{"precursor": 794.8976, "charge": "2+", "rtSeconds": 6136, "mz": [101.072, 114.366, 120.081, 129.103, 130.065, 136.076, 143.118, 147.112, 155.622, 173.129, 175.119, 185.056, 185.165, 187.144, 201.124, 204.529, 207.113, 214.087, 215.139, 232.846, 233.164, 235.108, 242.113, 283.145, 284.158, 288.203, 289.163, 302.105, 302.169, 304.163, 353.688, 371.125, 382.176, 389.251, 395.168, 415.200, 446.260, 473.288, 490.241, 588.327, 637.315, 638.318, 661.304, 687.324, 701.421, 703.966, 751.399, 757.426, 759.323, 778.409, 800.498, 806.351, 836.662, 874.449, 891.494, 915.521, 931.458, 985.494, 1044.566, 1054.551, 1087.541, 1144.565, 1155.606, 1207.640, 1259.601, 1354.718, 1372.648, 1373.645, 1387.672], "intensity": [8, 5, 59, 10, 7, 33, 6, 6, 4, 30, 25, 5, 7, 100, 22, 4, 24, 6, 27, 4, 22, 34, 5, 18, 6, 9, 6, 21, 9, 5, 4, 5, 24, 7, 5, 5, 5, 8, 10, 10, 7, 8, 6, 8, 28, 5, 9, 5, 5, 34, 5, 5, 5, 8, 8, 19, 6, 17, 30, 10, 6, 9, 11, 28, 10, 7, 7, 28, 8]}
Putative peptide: AYFYEDVLQATIR 0.90
PTMs: none
Molecular formula: C74H109N17O22
Precursor mass error: -8.0 ppm
Matched intensity: 36%
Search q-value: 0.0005
Observed mass: 1587.781 Da
Matched peaks:
  120.081 Imm-F
  235.108 b2
  136.076 Imm-Y
  1044.566 y9
  1207.640 y10
  701.421 y6
  175.119 y1
  207.113 a2
  382.176 b3
  915.521 y8
  288.203 y2
  101.072 Imm-Q
  1354.718 y11
  389.251 y3
  800.498 y7

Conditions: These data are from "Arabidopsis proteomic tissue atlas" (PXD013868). The sample was obtained from Arabidopsis thaliana. Experimental condition: strain: Columbia-0; genotype: wild type. Proteins were subjected to digestion with trypsin. The instrument was Q Exactive HF, and the fragmentation method was HCD.